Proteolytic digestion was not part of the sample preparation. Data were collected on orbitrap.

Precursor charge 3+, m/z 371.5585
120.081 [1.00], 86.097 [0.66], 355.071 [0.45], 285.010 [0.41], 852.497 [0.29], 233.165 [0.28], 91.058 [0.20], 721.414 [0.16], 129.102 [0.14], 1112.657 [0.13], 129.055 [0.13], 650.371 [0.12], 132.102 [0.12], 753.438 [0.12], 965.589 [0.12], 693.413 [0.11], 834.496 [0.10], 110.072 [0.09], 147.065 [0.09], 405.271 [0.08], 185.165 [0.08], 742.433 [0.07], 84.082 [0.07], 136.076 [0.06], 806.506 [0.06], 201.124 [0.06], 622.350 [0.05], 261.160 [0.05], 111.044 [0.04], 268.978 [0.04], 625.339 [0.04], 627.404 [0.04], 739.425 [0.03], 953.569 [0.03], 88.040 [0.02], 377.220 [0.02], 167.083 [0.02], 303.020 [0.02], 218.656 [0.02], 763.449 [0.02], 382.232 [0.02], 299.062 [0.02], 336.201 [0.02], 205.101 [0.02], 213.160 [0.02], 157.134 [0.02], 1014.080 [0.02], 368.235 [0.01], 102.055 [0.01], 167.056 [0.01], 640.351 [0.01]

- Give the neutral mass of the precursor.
  Computed: 1111.654 Da. Method: (m/z − 1.00728) × 3.

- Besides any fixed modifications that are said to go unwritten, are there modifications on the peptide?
  Negative.

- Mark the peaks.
  132.102 y1 +L; 625.339 y5; 753.438 y6 +K; 377.220 y6^2; 852.497 y7 +V; 965.589 y8 +I; 261.160 b2 +FI; 834.496 y7-H2O; 627.404 b5-NH3; 233.165 a2; 1112.657 p; 185.165 int(IV-CO); 213.160 int(IV); 84.082 imm(K-NH3); 86.097 imm(L/I); 102.055 imm(E); 110.072 imm(H); 120.081 imm(F)

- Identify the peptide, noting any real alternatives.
  FIVKREHAL, 99%

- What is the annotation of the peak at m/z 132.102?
  m/z 132.102 corresponds to y1, i.e. the last residue (L), charge 1+.

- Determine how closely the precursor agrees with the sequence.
  Calculated m/z: 371.5573; error: +3.1 ppm.

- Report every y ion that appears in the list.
  y1, y5, y6, y7 and y8.